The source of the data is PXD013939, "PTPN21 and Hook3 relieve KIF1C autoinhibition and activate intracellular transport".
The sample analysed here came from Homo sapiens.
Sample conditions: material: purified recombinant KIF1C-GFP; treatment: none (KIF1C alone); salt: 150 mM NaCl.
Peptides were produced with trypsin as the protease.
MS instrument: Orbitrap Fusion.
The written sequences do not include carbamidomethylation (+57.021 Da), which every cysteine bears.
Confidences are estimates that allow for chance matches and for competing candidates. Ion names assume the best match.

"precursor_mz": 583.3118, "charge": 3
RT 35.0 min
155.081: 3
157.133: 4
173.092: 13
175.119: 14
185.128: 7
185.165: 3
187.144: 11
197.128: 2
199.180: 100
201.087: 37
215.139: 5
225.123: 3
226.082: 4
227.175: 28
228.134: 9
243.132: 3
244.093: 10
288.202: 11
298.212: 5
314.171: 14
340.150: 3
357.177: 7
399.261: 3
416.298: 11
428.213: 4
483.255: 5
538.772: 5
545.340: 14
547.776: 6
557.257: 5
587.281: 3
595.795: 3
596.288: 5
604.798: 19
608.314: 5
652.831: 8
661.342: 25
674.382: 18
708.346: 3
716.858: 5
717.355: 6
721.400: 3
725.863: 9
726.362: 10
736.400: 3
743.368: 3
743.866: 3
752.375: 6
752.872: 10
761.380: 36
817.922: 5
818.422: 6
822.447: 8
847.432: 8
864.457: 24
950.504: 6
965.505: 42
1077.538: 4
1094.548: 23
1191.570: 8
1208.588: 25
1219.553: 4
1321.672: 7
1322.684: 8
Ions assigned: 199.180 -> a2, 965.505 -> y7, 201.087 -> int(AE), 761.380 -> y12++, 227.175 -> b2, 661.342 -> y10++, 1208.588 -> y9, 864.457 -> y6, 1094.548 -> y8, 604.798 -> y9++, 674.382 -> y5, 314.171 -> int(IAE), 175.119 -> y1, 545.340 -> y4, 173.092 -> int(AE-CO), 416.298 -> y3, 288.202 -> y2, 752.872 -> y12-NH3++, 726.362 -> y11++ isotope, 244.093 -> int(NE), 725.863 -> y11++, 228.134 -> int(LN), 1322.684 -> y10 isotope, 652.831 -> y10-NH3++, 1191.570 -> y9-NH3, 847.432 -> y6-NH3, 185.128 -> int(IA), 1321.672 -> y10, 357.177 -> int(ELN), 717.355 -> y11-NH3++, 752.375 -> y12-H2O++, 547.776 -> y8++, 818.422 -> y13++ isotope, 538.772 -> y8-H2O++, 215.139 -> int(EL-CO), 483.255 -> y7++, 817.922 -> y13++, 716.858 -> y11-H2O++, 298.212 -> b3, 596.288 -> y9-NH3++, 157.133 -> int(IA-CO), 226.082 -> int(NE-H2O), 428.213 -> int(AELN), 595.795 -> y9-H2O++, 225.123 -> int(EL-H2O), 243.132 -> int(EL)
Leading candidate: IIAELNETW[+3.9949]EEKLR, 90%
Modifications: oxidation to kynurenine on W9
Calculated monoisotopic mass: 1746.9152 Da
Share of listed intensity explained: 89%
Backbone bonds with an ion: 13 of 13